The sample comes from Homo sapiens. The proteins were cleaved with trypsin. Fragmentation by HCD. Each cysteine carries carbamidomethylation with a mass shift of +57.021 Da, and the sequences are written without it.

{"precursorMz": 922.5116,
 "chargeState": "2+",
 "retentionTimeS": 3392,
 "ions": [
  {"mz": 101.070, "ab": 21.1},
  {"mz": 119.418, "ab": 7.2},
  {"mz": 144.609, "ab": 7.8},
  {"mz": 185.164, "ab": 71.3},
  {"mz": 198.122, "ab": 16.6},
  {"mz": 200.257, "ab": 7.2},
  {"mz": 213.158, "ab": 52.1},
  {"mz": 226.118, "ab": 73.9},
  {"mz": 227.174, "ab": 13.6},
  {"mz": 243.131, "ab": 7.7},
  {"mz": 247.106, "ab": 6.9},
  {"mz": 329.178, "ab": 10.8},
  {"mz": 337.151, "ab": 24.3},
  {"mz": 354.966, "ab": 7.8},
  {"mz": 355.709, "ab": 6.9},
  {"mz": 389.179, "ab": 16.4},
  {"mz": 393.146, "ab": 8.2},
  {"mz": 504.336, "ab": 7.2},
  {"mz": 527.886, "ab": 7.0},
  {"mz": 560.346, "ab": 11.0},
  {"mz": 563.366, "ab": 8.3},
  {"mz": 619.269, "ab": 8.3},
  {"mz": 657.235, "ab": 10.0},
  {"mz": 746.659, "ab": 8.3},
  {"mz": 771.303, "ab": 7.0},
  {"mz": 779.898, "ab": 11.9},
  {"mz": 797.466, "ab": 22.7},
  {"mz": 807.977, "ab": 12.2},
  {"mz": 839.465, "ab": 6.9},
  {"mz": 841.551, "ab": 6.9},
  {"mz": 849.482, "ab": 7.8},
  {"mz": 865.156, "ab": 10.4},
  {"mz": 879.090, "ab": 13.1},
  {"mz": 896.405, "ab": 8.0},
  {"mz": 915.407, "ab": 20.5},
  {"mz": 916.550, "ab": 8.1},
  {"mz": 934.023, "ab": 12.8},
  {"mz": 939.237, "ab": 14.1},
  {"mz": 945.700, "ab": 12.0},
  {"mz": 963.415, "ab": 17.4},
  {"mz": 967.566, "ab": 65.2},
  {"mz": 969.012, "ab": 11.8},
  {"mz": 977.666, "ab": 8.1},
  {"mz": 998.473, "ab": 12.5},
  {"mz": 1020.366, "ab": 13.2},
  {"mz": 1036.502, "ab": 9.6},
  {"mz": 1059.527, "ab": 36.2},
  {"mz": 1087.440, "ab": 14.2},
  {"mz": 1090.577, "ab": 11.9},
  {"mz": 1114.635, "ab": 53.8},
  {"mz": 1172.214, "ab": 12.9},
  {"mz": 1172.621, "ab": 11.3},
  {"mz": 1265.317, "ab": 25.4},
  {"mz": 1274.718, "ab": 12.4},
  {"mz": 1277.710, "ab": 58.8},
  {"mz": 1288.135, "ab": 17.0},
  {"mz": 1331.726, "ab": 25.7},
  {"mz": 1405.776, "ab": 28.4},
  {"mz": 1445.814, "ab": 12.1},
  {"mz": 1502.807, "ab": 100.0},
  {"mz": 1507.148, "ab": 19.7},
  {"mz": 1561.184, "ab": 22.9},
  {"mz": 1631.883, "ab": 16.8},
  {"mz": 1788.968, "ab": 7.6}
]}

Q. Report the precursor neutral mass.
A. The neutral mass is 1843.009 Da, from (m/z − 1.00728) × 2.

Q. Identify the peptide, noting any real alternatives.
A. VIEPQYFGLAYLFRK (prob. 99%)

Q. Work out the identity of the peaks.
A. y4 at 563.366 | y6 at 797.466 | y8 at 967.566 | y9 at 1114.635 | y10 at 1277.710 | y11 at 1405.776 | y12 at 1502.807 | y13 at 1631.883 | b2 at 213.158 | a2 at 185.164 | int PQY at 389.179 | imm. Q at 101.070